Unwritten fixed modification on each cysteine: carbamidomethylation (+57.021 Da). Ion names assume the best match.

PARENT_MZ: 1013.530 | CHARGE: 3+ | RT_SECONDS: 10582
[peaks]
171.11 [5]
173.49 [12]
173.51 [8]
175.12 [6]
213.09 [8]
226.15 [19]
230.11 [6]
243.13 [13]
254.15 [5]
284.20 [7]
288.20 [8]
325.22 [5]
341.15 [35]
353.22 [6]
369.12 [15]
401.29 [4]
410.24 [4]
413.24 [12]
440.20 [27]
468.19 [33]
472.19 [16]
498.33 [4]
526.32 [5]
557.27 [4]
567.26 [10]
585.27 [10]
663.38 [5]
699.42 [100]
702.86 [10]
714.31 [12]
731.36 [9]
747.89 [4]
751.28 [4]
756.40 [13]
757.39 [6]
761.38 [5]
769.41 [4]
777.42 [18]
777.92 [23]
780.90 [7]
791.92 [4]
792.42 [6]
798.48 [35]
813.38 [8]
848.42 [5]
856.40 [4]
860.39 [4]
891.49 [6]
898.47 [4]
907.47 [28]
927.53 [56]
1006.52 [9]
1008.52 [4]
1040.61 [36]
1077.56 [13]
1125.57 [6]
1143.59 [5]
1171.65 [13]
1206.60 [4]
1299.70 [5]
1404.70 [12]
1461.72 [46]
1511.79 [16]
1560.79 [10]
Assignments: y1 +R 175.12 | y2 +I 288.20 | y3 +I 401.29 | y6 +PNS 699.42 | y7 +V 798.48 | y8 +E 927.53 | y9 +I 1040.61 | y10 +M 1171.65 | y11 +Q 1299.70 | y13 +PD 1511.79 | y13++ 756.40 | y14++ +A 791.92 | b2 +GI 171.11 | b3 +L 284.20 | b4 +E 413.24 | b5 +I 526.32 | b7 +NE 769.41 | b11 1143.59 | y13-NH3++ 747.89 | b11-H2O 1125.57 | a5 498.33 | int. PD 213.09 | int. LE 243.13 | int. PDQ 341.15 | int. PDQM 472.19 | int. PDQMI 585.27 | int. PDQMIE 714.31 | y14++ M+1 792.42
Assignment: GILEINETSSVLEAAPDQMIEVPNSIIR [almost certain]
Modified residues: none | Elemental formula: C131H220N34O46S | Monoisotopic mass: 3037.5642 Da | Share of listed intensity explained: 53% | Cleavages seen: 17 of 27 | From protein: Interferon-activable protein 204 (Ifi204, P0DOV2) | Residues: 293-320 | Protein's organism: Mus musculus | Measured neutral mass: 3037.568 Da

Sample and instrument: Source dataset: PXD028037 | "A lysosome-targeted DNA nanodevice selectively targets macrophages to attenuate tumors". Organism of origin: Mus musculus. Protease for the digest: trypsin. Spectra from Orbitrap Fusion Lumos, fragmentation method HCD.